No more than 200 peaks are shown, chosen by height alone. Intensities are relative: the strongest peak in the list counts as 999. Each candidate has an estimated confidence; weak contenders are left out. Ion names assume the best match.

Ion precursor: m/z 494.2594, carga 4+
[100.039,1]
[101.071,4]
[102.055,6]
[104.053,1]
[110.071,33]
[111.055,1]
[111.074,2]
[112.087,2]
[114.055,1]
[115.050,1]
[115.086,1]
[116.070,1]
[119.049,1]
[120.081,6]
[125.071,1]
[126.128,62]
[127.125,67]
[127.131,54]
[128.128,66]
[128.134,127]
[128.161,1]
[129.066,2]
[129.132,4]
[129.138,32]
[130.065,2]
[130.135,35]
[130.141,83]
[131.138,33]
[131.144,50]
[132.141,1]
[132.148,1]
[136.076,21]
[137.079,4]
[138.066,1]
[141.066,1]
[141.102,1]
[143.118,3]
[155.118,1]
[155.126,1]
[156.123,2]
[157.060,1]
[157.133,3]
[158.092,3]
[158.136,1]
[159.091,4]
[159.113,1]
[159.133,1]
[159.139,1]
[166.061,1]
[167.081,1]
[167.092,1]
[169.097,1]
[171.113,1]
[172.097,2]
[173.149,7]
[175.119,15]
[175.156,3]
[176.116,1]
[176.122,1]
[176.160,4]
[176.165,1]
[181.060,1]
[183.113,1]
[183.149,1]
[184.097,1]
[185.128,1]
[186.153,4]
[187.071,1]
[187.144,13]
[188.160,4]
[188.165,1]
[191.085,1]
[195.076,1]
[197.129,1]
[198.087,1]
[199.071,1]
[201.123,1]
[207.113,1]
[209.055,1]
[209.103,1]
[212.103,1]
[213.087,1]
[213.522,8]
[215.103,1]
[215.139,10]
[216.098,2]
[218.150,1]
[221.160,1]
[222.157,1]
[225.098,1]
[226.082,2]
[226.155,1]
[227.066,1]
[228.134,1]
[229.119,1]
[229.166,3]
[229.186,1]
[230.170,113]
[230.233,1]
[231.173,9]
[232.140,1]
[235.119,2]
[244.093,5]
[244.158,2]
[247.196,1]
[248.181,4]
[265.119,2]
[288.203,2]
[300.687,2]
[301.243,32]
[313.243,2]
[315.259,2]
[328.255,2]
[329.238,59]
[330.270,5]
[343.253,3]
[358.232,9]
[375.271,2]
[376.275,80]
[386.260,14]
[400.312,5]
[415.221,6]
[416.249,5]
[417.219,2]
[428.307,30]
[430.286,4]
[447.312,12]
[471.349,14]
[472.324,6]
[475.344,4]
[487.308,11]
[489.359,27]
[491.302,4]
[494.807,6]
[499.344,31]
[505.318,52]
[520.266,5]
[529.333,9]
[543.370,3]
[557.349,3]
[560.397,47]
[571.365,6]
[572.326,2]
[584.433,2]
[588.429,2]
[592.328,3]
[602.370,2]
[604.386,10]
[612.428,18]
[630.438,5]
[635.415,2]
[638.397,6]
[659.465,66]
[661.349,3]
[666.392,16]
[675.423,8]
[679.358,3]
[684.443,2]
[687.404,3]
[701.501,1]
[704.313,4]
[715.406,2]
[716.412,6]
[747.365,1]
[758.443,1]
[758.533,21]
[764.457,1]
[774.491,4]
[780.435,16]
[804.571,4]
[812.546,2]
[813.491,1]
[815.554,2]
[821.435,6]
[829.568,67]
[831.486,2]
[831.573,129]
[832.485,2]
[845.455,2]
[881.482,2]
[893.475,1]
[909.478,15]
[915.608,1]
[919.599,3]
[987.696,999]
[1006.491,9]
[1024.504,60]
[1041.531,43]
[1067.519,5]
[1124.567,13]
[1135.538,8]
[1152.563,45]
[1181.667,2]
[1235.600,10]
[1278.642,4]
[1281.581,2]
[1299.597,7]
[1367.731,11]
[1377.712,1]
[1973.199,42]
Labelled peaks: 101.071 -> Q immonium; 102.055 -> E immonium; 104.053 -> M immonium; 110.071 -> H immonium; 111.074 -> H immonium 13C; 126.128 -> tag reporter; 127.125 -> tag reporter; 127.131 -> tag reporter; 128.128 -> tag reporter; 128.134 -> tag reporter; 129.132 -> tag reporter; 129.138 -> tag reporter; 130.135 -> tag reporter; 130.141 -> tag reporter; 131.138 -> tag reporter; 131.144 -> tag reporter; 132.141 -> tag reporter 13C; 132.148 -> tag reporter 13C; 159.091 -> W immonium; 230.170 -> tag ion; 231.173 -> tag ion 13C; 244.158 -> y2-H2O++; 376.275 -> y1+; 416.249 -> b1+; 487.308 -> y2-H2O+; 505.318 -> y2+; 520.266 -> y11+++; 529.333 -> b2+; 604.386 -> y3+; 638.397 -> a3+; 666.392 -> b3+; 675.423 -> y4+; 780.435 -> b4+; 881.482 -> a5+; 909.478 -> b5+; 1006.491 -> b6-H2O+; 1024.504 -> b6+; 1124.567 -> a7+; 1135.538 -> b7-NH3+; 1152.563 -> b7+; 1235.600 -> b8-CH4SO+; 1281.581 -> b8-H2O+; 1299.597 -> b8+
Best match: [TMT6plex]-WLHNEDQM[Oxidation]AVEK[TMT6plex] (confidence 99%)
Modified residues: a TMT 6/10/11-plex tag on the N-terminus, oxidation on M8 and a TMT 6/10/11-plex tag on K12
Explained intensity: 37%
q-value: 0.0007
From protein: Transaldolase (TALDO1, P37837)
Organism: Homo sapiens
Measured neutral mass: 1973.008 Da

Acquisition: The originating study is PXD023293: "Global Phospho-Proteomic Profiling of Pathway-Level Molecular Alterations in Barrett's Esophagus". The sample originates from Homo sapiens. Sample details: material: esophageal biopsy; multiplexed: Barrett's esophagus, paired adjacent normal and non-Barrett's control biopsies. Proteins were digested with trypsin. MS used: Q Exactive HF-X. These are deconvoluted peaks, so an ion of higher charge, the precursor included, can appear at its 1+ m/z.